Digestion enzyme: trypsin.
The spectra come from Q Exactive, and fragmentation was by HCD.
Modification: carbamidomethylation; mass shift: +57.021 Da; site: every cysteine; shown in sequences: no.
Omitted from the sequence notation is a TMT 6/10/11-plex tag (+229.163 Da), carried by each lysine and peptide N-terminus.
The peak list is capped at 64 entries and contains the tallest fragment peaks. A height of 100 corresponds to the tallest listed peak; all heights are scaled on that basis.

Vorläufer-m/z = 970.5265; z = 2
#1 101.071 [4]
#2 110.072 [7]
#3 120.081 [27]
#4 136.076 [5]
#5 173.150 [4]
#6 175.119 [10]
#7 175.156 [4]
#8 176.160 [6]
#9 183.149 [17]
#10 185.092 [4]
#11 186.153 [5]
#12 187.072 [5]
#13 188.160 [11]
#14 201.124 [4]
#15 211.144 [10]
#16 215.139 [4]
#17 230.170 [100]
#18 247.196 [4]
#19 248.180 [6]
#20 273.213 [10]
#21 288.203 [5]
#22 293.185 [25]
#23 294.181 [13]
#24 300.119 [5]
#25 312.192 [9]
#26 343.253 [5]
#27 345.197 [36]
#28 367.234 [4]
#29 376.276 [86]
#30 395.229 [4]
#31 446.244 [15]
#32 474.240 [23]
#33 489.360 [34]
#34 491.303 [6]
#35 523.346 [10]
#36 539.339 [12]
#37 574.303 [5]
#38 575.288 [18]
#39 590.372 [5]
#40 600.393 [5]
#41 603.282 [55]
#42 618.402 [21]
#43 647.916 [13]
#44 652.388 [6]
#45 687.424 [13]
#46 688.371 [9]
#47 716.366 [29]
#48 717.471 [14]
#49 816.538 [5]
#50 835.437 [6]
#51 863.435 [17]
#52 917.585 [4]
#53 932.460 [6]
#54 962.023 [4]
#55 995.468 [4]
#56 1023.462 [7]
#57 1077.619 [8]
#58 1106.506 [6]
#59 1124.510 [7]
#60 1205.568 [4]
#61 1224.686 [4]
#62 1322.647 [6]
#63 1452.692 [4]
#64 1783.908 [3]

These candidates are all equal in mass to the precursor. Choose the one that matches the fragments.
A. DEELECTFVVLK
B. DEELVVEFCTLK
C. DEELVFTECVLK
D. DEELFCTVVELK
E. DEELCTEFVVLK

D, DEELFCTVVELK. b and y ions matched to peaks: 8 for A, 7 for B, 7 for C, 16 for D and 8 for E.

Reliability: near certain
Annotation: immonium F 120.081, int. TV 201.124, intact tag 230.170, b1 345.197, y1 376.276, a2 446.244, b2 474.240, y2 489.360, a3 575.288, y3-H2O 600.393, b3 603.282, y3 618.402, a4 688.371, b4 716.366, y4 717.471, y5 816.538, a5 835.437, b5 863.435, y6 917.585, a6 995.468, b6 1023.462, y7 1077.619, b7-H2O 1106.506, b7 1124.510, b8-H2O 1205.568, y8 1224.686, b9 1322.647